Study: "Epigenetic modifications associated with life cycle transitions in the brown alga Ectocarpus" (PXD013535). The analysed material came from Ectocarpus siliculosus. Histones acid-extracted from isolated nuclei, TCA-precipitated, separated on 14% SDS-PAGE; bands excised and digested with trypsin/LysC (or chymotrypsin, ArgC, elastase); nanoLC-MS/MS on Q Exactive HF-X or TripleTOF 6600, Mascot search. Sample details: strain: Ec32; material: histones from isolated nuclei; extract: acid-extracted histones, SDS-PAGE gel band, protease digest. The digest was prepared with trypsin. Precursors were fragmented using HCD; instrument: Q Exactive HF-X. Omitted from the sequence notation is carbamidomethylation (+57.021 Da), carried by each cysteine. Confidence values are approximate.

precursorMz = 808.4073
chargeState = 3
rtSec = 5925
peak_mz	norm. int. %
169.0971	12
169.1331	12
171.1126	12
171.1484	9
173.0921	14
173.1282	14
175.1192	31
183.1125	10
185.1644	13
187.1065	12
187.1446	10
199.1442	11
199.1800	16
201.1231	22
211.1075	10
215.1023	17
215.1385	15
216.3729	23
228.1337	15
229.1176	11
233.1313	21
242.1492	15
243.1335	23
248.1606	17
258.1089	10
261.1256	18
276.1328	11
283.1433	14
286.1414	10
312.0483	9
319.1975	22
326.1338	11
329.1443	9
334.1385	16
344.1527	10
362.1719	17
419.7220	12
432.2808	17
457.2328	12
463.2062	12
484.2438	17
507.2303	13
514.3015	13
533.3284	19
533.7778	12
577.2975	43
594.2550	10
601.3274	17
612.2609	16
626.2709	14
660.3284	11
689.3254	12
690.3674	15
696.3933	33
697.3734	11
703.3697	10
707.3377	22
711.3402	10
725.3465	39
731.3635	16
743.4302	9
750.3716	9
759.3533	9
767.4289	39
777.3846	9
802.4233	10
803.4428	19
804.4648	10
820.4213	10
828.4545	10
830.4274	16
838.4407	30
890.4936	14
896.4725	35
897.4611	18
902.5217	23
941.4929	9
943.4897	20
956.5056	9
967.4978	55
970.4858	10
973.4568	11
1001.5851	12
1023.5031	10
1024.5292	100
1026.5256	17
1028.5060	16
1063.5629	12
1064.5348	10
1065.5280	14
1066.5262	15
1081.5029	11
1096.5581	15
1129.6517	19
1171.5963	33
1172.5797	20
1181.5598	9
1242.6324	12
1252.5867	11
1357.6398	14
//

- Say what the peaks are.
  248.1606: y2 +TK
319.1975: y3 +A
432.2808: y4 +I
533.3284: y5 +T
696.3933: y6 +Y
767.4289: y7 +A
896.4725: y8 +E
1024.5292: y10 +GA
1171.5963: y11 +F
1242.6324: y12 +A
261.1256: b2 +M[+15.9949]I
362.1719: b3 +T
612.2609: b5 +YS
725.3465: b6 +L
838.4407: b7 +L
1181.5598: b10 +EVD
577.2975: y11-H2O 2+
897.4611: y17-H2O 2+
507.2303: b4-H2O
594.2550: b5-H2O
707.3377: b6-H2O
820.4213: b7-H2O
233.1313: a2
173.0921: internal AT
173.1282: internal SL-CO
183.1125: internal SL-H2O
187.1065: internal VD-CO
187.1446: internal IT-CO
201.1231: internal SL
211.1075: internal EV-H2O
215.1023: internal VD
215.1385: internal IT
229.1176: internal EV
243.1335: internal LE
258.1089: internal GAE
276.1328: internal AFG
286.1414: internal VDA
329.1443: internal GAEA
334.1385: internal DAF

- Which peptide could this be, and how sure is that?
  M[+15.9949]ITYSLLEVDAFGAEAYTIATK, probability 99%

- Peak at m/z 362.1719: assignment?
  The ion b3 accounts for m/z 362.1719: the first 3 residues (MIT), charge 1+.

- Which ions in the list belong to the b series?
  b2, b3, b5, b6, b7 and b10.